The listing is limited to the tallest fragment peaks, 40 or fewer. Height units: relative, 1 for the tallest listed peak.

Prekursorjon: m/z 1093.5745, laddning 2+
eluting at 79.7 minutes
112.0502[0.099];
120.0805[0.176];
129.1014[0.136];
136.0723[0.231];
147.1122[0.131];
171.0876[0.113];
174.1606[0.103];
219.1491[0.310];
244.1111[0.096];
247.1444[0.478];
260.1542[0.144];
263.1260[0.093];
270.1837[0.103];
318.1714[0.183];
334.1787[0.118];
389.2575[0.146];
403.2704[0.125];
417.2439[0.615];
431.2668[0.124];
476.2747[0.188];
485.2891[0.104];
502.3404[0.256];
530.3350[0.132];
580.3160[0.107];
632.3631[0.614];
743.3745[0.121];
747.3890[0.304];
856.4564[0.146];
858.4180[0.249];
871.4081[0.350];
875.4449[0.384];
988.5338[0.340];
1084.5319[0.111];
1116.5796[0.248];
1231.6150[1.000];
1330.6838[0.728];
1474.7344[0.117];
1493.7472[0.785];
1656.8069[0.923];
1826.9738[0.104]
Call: VFLGIYYVDQIQDGVDTIK
Estimated probability: 0.99
Lower-ranked matches: n/a
PTMs: none | Calculated mass: 2185.1307 Da | Share of listed intensity explained: 79% | Bond coverage: 13 of 18 | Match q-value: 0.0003 | From protein: Soluble cell wall protein (SCW4, A6ZUT5) | Species: Saccharomyces cerevisiae
Fragment matches: 120.0805 immonium F, 129.1014 y1-H2O, 147.1122 y1, 219.1491 a2, 247.1444 b2, 334.1787 internal-GIY, 389.2575 a4, 417.2439 b4, 431.2668 internal-FLGI, 476.2747 y4, 502.3404 a5, 530.3350 b5, 632.3631 y6, 747.3890 y7, 856.4564 b7, 858.4180 y8-NH3, 875.4449 y8, 988.5338 y9, 1116.5796 y10, 1231.6150 y11, 1330.6838 y12, 1493.7472 y13, 1656.8069 y14

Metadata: The sample originates from Saccharomyces cerevisiae. Peptides were produced with trypsin as the protease. Instrument for these spectra: Q Exactive.